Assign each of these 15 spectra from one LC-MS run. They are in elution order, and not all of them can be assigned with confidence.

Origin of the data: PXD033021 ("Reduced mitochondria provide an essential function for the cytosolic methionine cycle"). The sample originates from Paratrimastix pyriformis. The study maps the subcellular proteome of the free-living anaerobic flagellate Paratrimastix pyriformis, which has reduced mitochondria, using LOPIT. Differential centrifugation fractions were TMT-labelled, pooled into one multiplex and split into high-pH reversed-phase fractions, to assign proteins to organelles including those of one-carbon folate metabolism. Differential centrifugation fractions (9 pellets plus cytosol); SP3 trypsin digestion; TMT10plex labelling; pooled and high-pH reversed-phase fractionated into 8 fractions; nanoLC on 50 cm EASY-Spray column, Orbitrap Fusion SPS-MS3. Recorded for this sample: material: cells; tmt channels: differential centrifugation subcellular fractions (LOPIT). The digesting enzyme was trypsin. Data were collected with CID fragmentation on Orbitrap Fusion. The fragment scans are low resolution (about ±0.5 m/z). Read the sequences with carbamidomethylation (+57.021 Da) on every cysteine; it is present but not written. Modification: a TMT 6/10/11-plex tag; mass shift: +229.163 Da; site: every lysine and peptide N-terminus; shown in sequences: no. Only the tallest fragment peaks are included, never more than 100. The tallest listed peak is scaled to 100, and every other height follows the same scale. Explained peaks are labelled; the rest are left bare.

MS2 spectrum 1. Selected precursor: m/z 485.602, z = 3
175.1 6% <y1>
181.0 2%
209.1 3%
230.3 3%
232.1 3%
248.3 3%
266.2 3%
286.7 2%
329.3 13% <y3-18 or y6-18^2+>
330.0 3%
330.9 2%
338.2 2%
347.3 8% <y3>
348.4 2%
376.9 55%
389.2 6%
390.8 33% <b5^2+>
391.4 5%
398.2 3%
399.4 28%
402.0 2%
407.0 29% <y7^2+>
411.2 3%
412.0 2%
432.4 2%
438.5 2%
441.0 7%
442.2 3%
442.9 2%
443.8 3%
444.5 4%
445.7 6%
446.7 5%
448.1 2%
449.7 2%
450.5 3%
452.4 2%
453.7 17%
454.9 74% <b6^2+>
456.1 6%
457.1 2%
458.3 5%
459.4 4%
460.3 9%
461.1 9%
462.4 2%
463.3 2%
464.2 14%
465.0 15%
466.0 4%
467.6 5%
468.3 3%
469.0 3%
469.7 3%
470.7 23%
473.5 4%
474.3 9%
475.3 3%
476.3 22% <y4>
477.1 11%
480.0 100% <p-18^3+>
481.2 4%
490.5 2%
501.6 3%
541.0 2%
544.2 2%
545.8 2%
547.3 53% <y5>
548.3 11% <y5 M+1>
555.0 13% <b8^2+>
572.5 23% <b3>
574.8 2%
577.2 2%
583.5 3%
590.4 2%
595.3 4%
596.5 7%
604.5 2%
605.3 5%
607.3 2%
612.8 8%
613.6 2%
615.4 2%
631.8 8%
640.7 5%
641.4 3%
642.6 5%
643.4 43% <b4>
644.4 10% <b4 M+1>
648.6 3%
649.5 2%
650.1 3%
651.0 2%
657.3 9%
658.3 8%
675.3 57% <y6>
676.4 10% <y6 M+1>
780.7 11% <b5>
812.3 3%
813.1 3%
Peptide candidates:
1. TLQAHQAETAR - near certain, 99%
Theoretical neutral mass: 1453.7840 Da; Protein's organism: Paratrimastix pyriformis

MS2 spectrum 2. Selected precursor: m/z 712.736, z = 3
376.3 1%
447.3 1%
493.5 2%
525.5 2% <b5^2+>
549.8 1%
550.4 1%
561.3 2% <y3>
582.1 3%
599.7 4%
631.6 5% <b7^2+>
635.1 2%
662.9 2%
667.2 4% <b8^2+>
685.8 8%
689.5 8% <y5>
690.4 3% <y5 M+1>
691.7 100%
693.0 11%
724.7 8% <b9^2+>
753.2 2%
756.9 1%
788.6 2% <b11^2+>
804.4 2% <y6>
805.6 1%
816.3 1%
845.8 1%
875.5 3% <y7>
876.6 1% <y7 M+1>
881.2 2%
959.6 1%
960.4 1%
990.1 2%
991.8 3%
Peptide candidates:
1. M(ox)EKGEIVADGANAK - near certain, 99%
Theoretical neutral mass: 2135.1865 Da; Protein's organism: Paratrimastix pyriformis

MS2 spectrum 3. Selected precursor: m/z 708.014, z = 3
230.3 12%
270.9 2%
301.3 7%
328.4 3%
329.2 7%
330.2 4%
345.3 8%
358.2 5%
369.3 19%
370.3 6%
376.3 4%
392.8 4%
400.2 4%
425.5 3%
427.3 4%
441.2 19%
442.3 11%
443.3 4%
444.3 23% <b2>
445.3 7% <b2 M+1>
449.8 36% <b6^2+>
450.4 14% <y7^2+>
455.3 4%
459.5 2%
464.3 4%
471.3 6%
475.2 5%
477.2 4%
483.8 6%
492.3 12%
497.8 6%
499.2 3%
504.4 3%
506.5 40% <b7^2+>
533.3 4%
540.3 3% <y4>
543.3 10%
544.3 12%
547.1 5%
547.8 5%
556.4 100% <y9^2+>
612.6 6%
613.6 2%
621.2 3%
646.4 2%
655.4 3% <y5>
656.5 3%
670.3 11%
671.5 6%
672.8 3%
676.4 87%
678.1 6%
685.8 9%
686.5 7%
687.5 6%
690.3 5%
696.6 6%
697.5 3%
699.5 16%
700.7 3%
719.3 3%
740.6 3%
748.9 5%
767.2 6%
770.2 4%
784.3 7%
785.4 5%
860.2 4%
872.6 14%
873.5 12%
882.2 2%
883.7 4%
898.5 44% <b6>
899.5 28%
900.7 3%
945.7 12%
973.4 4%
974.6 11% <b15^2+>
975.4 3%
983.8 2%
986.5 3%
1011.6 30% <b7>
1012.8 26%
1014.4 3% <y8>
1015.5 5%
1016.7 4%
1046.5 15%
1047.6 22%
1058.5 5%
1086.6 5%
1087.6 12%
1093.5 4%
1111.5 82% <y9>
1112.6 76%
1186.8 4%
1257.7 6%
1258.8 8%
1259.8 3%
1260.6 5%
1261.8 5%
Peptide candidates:
1. TLPENNIPDEDDDLHR - near certain, 99%
Theoretical neutral mass: 2121.0177 Da; Protein's organism: Paratrimastix pyriformis

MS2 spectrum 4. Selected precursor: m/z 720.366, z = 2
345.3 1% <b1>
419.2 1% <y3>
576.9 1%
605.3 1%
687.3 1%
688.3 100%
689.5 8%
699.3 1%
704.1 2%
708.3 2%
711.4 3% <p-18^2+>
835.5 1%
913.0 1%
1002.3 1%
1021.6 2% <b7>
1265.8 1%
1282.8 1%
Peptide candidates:
1. DM(ox)IVMGEMIR - toss-up, 45%
2. DMIVM(ox)GEMIR - toss-up, 45%
The site of the modification is ambiguous.
Protein's organism: Paratrimastix pyriformis

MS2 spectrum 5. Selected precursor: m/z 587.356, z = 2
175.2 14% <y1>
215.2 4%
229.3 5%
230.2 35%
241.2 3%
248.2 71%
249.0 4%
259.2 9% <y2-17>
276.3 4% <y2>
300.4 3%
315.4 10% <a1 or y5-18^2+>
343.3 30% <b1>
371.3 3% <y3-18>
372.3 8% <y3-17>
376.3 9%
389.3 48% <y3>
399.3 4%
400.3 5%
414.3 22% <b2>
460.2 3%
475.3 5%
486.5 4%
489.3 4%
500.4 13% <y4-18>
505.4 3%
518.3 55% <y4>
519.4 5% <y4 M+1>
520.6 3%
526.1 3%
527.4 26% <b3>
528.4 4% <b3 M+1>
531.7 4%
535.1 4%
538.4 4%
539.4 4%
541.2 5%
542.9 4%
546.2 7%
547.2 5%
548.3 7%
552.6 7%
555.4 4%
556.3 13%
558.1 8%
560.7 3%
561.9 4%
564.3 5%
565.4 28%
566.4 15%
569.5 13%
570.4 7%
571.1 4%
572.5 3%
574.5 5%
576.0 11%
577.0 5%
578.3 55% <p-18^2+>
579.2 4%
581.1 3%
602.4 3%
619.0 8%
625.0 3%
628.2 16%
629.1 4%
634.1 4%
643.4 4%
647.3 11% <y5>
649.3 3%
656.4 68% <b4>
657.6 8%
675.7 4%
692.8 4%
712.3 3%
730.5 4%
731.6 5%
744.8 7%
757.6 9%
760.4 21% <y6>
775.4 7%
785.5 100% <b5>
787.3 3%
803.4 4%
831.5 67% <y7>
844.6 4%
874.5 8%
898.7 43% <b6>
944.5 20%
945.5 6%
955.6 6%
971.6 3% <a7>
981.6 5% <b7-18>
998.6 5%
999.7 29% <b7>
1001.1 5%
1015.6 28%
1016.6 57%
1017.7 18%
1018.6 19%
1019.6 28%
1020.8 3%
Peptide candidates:
1. LALEELTR - near certain, 99%
Theoretical neutral mass: 1172.6968 Da; Protein's organism: Paratrimastix pyriformis

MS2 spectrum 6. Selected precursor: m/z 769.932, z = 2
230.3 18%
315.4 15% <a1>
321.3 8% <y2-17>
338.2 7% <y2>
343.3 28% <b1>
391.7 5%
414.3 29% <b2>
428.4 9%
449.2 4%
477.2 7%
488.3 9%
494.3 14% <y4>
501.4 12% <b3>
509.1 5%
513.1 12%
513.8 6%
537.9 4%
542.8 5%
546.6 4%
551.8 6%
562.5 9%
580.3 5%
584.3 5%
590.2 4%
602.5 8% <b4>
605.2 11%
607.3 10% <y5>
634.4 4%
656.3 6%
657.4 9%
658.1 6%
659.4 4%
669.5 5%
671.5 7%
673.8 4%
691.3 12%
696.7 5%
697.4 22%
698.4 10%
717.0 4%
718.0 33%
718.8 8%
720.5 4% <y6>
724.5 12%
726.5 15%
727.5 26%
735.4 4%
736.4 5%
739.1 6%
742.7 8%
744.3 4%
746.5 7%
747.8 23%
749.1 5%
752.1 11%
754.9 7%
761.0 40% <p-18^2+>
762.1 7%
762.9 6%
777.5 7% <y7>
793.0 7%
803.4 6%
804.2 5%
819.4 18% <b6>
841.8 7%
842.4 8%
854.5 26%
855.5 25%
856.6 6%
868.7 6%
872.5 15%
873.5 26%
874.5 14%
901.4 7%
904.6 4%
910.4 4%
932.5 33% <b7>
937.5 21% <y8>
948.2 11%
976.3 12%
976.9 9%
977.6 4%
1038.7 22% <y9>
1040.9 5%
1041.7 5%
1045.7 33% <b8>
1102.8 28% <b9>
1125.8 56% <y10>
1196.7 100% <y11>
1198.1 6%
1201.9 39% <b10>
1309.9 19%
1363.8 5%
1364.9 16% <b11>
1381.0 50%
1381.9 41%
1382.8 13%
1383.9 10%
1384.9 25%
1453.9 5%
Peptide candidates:
1. LASTCGLLGVYR - near certain, 99%
Theoretical neutral mass: 1537.8489 Da; Protein's organism: Paratrimastix pyriformis

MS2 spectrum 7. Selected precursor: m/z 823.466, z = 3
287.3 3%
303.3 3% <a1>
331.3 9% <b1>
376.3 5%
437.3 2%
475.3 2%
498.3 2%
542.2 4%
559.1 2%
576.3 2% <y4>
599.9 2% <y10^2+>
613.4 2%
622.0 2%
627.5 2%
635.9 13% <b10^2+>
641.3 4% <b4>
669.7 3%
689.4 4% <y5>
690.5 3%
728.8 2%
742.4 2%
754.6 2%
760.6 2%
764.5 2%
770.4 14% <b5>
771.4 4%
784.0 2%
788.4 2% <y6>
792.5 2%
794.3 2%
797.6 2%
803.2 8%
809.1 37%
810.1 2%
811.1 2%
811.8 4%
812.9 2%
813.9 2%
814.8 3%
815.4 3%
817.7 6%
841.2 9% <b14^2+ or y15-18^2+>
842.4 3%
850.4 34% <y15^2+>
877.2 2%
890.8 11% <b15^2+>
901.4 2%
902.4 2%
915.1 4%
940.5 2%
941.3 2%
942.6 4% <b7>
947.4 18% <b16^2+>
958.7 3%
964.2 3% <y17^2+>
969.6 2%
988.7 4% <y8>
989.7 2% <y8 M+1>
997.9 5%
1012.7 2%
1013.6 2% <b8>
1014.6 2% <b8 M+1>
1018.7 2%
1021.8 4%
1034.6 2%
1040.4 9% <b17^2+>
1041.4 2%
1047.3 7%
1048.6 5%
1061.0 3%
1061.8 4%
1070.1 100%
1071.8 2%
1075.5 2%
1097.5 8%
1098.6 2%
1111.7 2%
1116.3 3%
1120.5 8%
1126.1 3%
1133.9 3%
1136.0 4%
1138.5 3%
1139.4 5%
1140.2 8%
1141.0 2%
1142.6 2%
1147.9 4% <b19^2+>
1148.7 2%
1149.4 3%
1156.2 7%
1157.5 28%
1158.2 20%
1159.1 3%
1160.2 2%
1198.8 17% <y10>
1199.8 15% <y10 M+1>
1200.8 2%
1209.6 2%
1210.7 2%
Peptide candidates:
1. TPNVEATATRPLSLVLWNTR - near certain, 99%
Theoretical neutral mass: 2467.3750 Da; Protein's organism: Paratrimastix pyriformis

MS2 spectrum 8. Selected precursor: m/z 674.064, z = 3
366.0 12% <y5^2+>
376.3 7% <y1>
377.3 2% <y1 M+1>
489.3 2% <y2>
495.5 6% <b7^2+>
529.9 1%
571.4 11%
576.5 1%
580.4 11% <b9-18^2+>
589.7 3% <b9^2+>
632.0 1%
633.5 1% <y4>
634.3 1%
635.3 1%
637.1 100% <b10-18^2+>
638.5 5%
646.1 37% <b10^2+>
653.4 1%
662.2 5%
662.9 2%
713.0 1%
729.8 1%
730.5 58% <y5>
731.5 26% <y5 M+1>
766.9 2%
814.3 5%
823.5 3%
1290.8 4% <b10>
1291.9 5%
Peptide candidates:
1. AYPESLVSTIPGSLK - very likely, 90%
Theoretical neutral mass: 2019.1658 Da; Protein's organism: Paratrimastix pyriformis

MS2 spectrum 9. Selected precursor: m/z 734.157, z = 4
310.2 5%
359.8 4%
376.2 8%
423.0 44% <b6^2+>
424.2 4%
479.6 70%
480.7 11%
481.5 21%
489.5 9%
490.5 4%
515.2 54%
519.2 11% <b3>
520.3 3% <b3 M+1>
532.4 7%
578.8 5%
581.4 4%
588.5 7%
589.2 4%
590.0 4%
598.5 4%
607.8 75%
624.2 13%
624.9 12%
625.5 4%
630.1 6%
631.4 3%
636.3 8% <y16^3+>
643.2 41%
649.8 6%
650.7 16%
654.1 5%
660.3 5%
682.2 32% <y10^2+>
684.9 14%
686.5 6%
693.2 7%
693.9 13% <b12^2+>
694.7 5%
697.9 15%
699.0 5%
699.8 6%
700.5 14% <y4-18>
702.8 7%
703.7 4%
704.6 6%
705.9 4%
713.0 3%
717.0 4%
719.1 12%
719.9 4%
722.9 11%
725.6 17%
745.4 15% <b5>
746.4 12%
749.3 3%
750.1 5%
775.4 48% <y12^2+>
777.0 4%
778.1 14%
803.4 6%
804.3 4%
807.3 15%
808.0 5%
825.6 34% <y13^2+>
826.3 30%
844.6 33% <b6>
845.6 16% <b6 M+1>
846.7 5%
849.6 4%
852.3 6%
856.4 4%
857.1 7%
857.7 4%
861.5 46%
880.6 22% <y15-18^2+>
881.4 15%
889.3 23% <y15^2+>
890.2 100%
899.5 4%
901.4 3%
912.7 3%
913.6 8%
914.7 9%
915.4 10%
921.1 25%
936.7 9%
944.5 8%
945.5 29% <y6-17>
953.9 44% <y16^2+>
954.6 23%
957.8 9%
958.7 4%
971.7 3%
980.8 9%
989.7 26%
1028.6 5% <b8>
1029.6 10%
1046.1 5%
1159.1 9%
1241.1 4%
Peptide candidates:
1. AAFPEVLAQGATSVDALTDEVSKR - near certain, 99%
Theoretical neutral mass: 2932.5911 Da; Protein's organism: Paratrimastix pyriformis

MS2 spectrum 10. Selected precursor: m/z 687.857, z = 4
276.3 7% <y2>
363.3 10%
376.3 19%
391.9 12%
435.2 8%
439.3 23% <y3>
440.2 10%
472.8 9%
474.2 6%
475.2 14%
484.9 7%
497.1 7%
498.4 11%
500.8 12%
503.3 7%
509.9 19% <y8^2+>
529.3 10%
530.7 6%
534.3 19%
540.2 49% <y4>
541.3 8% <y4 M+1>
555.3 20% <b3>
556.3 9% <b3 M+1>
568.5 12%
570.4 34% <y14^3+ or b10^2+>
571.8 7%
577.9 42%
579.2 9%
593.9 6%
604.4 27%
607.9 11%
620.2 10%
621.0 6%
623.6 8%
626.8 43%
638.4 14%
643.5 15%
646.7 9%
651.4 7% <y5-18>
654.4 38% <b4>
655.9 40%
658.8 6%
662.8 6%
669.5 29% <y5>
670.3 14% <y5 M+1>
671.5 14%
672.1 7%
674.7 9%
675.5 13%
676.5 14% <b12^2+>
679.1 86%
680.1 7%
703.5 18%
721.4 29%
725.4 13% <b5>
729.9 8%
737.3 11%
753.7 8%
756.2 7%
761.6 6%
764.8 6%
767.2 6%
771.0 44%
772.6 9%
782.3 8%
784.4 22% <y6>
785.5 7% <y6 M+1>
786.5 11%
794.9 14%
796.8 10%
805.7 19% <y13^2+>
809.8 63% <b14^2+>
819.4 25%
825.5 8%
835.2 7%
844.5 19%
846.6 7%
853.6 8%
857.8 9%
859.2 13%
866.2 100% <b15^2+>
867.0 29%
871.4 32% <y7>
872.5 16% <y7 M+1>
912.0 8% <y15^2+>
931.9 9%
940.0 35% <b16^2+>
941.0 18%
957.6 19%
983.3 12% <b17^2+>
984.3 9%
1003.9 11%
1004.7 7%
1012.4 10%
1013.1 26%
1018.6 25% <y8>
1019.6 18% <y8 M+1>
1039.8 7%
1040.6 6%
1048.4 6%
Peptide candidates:
1. IPDVAGSGNVVIHELFSDETYTR - near certain, 99%
Theoretical neutral mass: 2747.3969 Da; Protein's organism: Paratrimastix pyriformis

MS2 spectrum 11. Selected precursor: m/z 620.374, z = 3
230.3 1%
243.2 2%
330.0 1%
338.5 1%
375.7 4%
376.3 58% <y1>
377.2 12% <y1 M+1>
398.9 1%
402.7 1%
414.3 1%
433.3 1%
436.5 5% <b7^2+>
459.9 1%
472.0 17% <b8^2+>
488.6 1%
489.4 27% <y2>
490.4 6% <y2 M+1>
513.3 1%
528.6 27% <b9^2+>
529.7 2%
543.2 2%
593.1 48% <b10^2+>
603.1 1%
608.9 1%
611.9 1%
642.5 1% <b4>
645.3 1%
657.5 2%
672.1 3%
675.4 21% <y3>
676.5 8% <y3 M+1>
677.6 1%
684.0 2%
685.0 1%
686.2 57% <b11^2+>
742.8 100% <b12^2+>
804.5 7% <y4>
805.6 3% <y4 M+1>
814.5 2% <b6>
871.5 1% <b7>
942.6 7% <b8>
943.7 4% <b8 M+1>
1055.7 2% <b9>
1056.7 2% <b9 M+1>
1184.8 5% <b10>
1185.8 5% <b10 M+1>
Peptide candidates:
1. ALVETAGALEWLK - near certain, 99%
Theoretical neutral mass: 1858.0970 Da; Protein's organism: Paratrimastix pyriformis

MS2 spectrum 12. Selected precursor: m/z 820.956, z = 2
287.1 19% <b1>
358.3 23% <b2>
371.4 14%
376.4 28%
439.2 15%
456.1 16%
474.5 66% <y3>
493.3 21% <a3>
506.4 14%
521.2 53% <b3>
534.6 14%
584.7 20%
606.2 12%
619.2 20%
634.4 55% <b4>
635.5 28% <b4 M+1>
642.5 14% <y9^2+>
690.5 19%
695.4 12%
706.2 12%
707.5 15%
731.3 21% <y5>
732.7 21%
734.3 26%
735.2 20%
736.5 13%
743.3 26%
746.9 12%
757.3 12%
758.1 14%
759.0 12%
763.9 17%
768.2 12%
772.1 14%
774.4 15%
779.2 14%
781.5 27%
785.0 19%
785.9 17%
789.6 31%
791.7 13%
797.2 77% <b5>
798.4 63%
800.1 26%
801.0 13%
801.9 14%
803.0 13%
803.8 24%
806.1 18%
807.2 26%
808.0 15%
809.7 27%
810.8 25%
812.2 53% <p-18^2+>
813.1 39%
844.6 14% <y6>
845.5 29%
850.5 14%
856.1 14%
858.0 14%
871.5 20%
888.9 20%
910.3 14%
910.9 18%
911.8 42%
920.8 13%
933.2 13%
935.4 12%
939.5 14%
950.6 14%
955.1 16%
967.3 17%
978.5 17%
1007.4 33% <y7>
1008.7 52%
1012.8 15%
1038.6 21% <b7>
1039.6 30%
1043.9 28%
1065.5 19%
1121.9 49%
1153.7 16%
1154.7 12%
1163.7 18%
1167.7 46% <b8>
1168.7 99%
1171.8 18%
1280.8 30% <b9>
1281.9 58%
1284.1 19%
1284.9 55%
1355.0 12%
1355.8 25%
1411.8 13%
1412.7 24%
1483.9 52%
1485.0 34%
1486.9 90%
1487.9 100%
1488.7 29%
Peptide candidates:
1. GAYLYLQELWR - near certain, 99%
Theoretical neutral mass: 1639.8925 Da; Protein's organism: Paratrimastix pyriformis

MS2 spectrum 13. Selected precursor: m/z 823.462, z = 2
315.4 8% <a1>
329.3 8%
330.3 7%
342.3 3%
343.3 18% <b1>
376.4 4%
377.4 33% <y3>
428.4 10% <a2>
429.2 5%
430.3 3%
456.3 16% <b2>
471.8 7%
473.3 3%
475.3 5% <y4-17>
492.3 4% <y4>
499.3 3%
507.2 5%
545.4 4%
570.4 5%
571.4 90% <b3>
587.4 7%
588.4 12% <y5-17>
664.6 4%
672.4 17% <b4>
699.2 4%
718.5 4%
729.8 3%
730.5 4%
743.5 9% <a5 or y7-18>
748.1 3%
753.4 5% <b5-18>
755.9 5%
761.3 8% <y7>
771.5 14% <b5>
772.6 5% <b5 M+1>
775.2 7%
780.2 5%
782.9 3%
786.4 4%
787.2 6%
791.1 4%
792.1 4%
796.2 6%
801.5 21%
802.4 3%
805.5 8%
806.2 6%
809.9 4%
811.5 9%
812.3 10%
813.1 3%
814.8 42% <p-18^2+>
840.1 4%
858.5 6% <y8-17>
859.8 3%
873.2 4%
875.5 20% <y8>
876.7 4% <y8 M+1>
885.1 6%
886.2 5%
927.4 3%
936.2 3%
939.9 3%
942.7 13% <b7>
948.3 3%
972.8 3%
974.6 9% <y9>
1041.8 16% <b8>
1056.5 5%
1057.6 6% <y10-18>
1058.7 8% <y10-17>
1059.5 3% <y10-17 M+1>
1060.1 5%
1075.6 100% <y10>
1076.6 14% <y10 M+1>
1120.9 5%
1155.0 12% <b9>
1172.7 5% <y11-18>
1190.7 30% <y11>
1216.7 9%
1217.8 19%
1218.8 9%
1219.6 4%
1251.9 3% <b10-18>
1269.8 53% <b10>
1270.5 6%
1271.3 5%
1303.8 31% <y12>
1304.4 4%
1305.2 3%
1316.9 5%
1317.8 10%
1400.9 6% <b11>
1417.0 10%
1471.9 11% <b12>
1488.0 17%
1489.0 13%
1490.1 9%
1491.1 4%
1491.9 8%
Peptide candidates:
1. LLDTVNGVLDMAR - near certain, 99%
Theoretical neutral mass: 1644.9072 Da; Protein's organism: Paratrimastix pyriformis

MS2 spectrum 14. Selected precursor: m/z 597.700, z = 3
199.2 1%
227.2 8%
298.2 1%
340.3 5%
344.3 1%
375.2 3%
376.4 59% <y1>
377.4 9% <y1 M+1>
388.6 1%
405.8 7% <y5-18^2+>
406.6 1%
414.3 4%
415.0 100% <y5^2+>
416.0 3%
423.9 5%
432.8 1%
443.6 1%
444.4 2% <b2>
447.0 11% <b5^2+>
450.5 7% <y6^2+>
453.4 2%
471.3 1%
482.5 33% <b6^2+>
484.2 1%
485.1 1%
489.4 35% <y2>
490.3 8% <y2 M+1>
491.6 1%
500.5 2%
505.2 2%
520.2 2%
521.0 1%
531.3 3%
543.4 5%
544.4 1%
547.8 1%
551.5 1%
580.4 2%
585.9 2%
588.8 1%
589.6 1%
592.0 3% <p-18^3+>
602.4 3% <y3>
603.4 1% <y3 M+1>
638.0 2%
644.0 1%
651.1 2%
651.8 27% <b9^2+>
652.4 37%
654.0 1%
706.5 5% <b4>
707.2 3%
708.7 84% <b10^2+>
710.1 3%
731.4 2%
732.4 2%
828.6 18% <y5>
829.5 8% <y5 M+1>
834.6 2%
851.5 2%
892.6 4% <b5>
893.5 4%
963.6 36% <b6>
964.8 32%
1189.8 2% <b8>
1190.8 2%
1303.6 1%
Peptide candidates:
1. TLVYWAPELLK - near certain, 99%
Theoretical neutral mass: 1790.0748 Da; Protein's organism: Paratrimastix pyriformis

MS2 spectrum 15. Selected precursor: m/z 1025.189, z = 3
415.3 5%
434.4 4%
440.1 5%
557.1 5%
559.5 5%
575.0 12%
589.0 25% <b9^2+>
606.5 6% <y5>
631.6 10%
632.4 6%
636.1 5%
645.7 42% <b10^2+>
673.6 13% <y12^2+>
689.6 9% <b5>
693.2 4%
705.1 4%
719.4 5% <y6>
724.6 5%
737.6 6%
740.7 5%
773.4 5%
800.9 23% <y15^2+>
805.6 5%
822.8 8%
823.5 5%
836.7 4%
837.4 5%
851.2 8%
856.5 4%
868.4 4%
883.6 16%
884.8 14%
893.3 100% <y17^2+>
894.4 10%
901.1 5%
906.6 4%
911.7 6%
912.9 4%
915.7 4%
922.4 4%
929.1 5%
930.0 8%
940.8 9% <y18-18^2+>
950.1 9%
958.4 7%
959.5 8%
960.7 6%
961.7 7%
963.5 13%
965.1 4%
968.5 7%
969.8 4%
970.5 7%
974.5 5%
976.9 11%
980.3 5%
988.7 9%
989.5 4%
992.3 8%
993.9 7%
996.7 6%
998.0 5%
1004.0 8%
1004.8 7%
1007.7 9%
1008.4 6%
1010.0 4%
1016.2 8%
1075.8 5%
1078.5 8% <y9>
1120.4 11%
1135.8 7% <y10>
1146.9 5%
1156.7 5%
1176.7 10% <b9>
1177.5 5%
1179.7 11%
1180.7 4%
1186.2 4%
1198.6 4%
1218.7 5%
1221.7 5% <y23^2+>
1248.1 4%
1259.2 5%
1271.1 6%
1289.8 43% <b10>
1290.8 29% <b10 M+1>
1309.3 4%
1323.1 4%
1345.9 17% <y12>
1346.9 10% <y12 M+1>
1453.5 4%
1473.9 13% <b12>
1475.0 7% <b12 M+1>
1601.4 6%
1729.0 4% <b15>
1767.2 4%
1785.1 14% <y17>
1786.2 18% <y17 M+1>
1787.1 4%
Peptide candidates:
1. ASMIGM(ox)GPWIPSPGTPLGDPFLAQMTR - likely, 80%
2. ASM(ox)IGMGPWIPSPGTPLGDPFLAQMTR - long shot, 20%
The site of the modification is ambiguous.
Protein's organism: Paratrimastix pyriformis